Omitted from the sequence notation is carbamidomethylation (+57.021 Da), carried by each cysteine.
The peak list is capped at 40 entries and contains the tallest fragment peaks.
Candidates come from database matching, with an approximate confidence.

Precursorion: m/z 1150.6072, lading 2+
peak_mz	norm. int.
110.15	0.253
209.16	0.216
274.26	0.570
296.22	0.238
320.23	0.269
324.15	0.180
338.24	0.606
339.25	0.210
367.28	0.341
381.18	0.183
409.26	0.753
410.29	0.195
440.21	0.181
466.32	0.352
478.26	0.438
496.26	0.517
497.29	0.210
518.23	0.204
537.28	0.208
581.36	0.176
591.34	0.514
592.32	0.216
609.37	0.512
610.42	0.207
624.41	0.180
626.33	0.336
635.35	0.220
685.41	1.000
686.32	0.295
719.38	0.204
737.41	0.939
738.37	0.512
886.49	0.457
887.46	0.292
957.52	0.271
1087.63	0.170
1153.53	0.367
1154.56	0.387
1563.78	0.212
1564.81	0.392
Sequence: ISHASLQPGGQAPVAPSAINAGTR, probability 90%
PTMs: none; Elemental formula: C98H162N32O32; Monoisotopic mass: 2299.2033 Da; Precursor neutral mass: 2299.200 Da; Residues the ladder does not order: I1-H3, P8-A12, P13-V14, P16-I19, N20-R24
Peak annotations: 110.15 (Imm-H) | 320.23 (b3-H2O+) | 338.24 (b3+) | 381.18 (a4+) | 409.26 (b4+) | 410.29 (b4+ isotope) | 478.26 (b5-H2O+) | 496.26 (b5+) | 497.29 (b5+ isotope) | 518.23 (y5+) | 581.36 (a6+) | 591.34 (b6-H2O+) | 592.32 (b6-H2O+ isotope) | 609.37 (b6+) | 610.42 (b6+ isotope) | 685.41 (y7-NH3+) | 686.32 (y7-NH3+ isotope) | 719.38 (b7-H2O+) | 737.41 (b7+) | 738.37 (b7+ isotope) | 886.49 (y9+) | 887.46 (y9+ isotope) | 957.52 (y10+) | 1153.53 (y12+) | 1563.78 (y17+)

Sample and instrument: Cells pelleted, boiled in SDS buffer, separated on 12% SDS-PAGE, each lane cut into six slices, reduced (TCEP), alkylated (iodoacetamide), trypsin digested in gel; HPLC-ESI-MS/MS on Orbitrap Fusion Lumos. Sample details: organism: Salmonella enterica serovar Typhimurium; material: cells; medium: M9CA medium with glucose. The sample was digested using trypsin. The measurements were made on Orbitrap Fusion Lumos. Low-resolution MS/MS; allow 0.5 m/z on fragment masses.